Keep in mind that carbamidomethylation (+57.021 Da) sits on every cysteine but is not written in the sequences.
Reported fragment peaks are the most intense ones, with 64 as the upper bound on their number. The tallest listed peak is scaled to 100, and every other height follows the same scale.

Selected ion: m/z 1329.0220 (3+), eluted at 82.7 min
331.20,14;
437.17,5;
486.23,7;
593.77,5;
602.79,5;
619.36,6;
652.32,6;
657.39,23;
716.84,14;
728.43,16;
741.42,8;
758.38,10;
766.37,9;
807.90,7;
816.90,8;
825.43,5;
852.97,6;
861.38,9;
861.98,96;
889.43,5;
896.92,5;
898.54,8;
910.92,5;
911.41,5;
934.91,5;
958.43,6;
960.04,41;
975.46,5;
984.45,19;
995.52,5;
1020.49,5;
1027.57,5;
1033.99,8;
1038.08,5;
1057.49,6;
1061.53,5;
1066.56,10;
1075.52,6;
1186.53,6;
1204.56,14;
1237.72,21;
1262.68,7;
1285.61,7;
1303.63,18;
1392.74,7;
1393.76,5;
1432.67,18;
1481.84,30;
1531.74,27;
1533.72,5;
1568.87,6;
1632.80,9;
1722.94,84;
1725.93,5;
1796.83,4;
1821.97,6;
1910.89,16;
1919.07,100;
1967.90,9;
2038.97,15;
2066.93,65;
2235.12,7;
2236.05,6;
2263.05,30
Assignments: 331.20 (y3); 657.39 (y6); 728.43 (y7); 898.54 (y9); 1027.57 (y10); 1237.72 (y12); 619.36 (y12 2+); 1481.84 (y14); 741.42 (y14 2+); 1568.87 (y15); 1722.94 (y17); 861.98 (y17 2+); 1919.07 (y19); 960.04 (y19 2+); 1038.08 (y21 2+); 758.38 (b6); 1075.52 (b9); 1204.56 (b10); 602.79 (b10 2+); 1303.63 (b11); 652.32 (b11 2+); 1432.67 (b12); 716.84 (b12 2+); 1531.74 (b13); 766.37 (b13 2+); 1632.80 (b14); 816.90 (b14 2+); 1910.89 (b16); 1967.90 (b17); 984.45 (b17 2+); 1033.99 (b18 2+); 852.97 (y17-H2O 2+); 1285.61 (b11-H2O); 807.90 (b14-H2O 2+); 889.43 (b15-H2O 2+); 975.46 (b17-H2O 2+); 437.17 (internal-TYDG); 486.23 (internal-PGSPF)
Rank 1: FVPREEGPYEVEVTYDGVPVPGSPFPLEAVAPTKPSK (confidence 90%)
Elemental formula: C185H278N42O56
Calculated monoisotopic mass: 3984.0197 Da
Protein match: Filamin-A (Flna, Q8BTM8)
Organism: Mus musculus
Residues the ladder does not order: F1-E6, G7-Y9, Y15-D16, P19-V20, P21-G22, P24-F25, P26-L27, A29-V30, P32-K34, P35-K37

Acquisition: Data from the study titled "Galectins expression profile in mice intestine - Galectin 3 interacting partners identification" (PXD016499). The analysed material came from Mus musculus. Digestion was done with trypsin. How were the ions fragmented? By HCD.